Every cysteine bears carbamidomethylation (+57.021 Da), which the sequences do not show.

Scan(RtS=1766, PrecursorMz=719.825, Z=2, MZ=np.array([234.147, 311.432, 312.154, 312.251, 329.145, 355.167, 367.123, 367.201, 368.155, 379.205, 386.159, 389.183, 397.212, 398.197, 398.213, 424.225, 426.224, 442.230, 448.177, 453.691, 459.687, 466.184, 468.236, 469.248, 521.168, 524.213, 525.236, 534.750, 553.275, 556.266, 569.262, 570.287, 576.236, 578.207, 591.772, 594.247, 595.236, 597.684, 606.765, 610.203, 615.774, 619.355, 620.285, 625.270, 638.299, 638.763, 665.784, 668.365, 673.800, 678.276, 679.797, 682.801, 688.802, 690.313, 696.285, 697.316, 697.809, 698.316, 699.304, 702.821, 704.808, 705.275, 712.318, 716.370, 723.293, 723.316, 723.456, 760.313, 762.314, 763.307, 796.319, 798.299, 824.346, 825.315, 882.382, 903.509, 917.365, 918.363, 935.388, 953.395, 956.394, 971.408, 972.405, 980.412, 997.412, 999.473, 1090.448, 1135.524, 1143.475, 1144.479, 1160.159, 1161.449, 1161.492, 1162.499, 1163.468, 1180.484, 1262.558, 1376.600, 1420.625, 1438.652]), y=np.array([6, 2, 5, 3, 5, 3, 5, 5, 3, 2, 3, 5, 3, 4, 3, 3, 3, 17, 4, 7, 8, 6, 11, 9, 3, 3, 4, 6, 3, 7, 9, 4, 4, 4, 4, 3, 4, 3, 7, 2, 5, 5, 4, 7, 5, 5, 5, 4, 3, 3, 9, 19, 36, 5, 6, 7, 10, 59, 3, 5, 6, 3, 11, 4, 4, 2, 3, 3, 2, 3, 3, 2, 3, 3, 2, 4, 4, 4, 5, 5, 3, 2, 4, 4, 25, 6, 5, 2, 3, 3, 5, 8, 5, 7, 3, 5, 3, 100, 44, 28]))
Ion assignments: y2 234.147, y3 397.212, y4 468.236, y6 716.370, y9 997.412, b4 329.145, b5 442.230, b7 570.287, b8 723.293, b9 824.346, b10 971.408, y3-H2O 379.205, y9-NH3 980.412, y13-NH3++ 682.801, b5-H2O 424.225, b8-H2O 705.275, b10-H2O 953.395, precursor 1438.652
Candidates, best first: {"GAEALGAETFAYSK with an aluminium ion in place of three protons (+23.958 Da) (unlocalised)": 0.90}
Observed mass: 1437.635 Da

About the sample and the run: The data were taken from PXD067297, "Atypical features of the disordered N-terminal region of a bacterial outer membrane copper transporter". The sample was sourced from Caulobacter vibrioides NA1000. Sample conditions: strain: NA1000; medium: PYE. Digestion of the proteins employed trypsin. Spectra were acquired on timsTOF Pro.